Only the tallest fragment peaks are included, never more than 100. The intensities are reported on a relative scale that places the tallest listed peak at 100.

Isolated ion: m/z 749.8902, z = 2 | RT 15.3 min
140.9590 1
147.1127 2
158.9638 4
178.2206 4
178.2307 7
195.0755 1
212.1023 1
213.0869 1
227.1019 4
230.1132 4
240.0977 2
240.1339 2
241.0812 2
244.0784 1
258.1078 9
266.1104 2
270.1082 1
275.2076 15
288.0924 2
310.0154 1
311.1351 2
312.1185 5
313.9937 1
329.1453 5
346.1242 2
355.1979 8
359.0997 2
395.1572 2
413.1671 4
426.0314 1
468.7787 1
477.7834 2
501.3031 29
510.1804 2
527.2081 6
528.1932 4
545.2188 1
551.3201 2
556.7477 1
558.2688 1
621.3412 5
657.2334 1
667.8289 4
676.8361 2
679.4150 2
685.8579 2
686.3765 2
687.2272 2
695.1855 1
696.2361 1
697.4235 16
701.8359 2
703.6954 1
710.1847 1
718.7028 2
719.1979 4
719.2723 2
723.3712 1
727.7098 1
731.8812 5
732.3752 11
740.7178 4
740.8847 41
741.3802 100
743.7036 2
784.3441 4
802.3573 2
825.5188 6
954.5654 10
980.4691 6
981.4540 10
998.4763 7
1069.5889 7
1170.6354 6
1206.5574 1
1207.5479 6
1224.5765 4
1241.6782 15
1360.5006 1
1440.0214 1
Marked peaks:
y(1) 147.1127
y(2) 275.2076
y(4) 501.3031
y(6) 697.4235
y(7) 825.5188
y(8) 954.5654
y(8) 2+ 477.7834
y(9) 1069.5889
y(10) 1170.6354
y(11) 1241.6782
y(11) 2+ 621.3412
y(12) 2+ 685.8579
b(2) 258.1078
b(3) 329.1453
b(5) 545.2188
b(7) 802.3573
b(9) 998.4763
b(11) 1224.5765
b(12) 2+ 676.8361
y(6)-H2O 679.4150
y(8)-H2O 2+ 468.7787
b(2)-H2O 240.0977
b(2)-NH3 241.0812
b(3)-H2O 311.1351
b(3)-NH3 312.1185
b(4)-NH3 413.1671
b(5)-H2O 527.2081
b(5)-NH3 528.1932
b(6)-NH3 657.2334
b(7)-H2O 784.3441
b(9)-H2O 980.4691
b(9)-NH3 981.4540
b(11)-H2O 1206.5574
b(11)-NH3 1207.5479
b(12)-H2O 2+ 667.8289
a(2) 230.1132
p-H2O 2+ 740.8847
p-NH3 2+ 741.3802
internal PE 227.1019
internal TDE 346.1242
internal EKP 355.1979
internal PVPEK 551.3201
Sequences that fit:
1) QEATDEKPVPEKK 99%
Modifications: none; Formula: C64H107N17O24; Share of listed intensity explained: 81%; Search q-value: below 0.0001; Taxon: Mus musculus; Residues the ladder does not order: P8-V9, P10-E11

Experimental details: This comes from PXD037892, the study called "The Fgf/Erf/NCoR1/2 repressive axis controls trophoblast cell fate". organism=Mus musculus. Experimental condition: strain: TSGFP trophoblast stem cell line; material: trophoblast stem cells; genotype: Tbl1x-3xFlag overexpression; treatment: PD0325901; dose: 3 µM; extract: anti-FLAG co-immunoprecipitation of nuclear extract, on-bead digest; method: Orbitrap Fusion Lumos. Protease: trypsin. Fragmentation mode: HCD.